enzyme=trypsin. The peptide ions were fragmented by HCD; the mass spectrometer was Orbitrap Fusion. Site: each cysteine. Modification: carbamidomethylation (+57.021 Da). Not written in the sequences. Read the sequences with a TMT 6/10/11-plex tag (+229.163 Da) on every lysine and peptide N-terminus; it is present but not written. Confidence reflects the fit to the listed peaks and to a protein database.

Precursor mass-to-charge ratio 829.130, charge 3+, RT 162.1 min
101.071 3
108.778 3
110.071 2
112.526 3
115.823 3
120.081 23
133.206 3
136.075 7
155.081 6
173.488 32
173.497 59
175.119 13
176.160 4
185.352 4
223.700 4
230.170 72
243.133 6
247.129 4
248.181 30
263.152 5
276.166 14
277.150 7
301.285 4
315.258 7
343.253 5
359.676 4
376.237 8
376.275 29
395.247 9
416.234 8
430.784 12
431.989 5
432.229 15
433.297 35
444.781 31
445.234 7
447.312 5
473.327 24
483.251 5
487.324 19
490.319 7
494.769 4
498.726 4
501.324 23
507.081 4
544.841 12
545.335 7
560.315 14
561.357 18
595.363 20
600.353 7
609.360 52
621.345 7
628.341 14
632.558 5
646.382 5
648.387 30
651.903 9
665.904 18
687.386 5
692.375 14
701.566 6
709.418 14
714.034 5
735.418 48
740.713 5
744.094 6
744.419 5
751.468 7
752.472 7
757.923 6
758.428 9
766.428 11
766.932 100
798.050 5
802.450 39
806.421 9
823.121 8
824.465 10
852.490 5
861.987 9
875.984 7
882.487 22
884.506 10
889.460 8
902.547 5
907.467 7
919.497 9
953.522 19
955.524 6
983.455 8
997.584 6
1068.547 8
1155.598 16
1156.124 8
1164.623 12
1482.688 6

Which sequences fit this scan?
SDKVISELSDAFSSQGK
Estimated confidence: confident, 99%

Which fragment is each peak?
766.932 [b10++], 230.170 [intact tag], 609.360 [b7++], 735.418 [y5+], 802.450 [b11++], 433.297 [y2+], 444.781 [b4++], 648.387 [y4+], 376.275 [y1+], 501.324 [b5++], 120.081 [imm F], 882.487 [y6+], 953.522 [y7+], 665.904 [b8++], 561.357 [y3+], 432.229 [b2+], 709.418 [b9++], 544.841 [b6++], 395.247 [b3++], 919.497 [b13++], 758.428 [b10-H2O++ 13C], 823.121 [precursor-H2O+++], 1068.547 [y8+], 600.353 [b7-H2O++], 875.984 [b12++], 243.133 [EL internal], 757.923 [b10-H2O++], 101.071 [imm Q]

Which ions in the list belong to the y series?
y1, y2, y3, y4, y5, y6, y7 and y8.

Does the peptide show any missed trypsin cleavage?
missed=1; after K3.

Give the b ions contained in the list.
b2, b3, b4, b5, b6, b7, b8, b9, b10, b11, b12 and b13.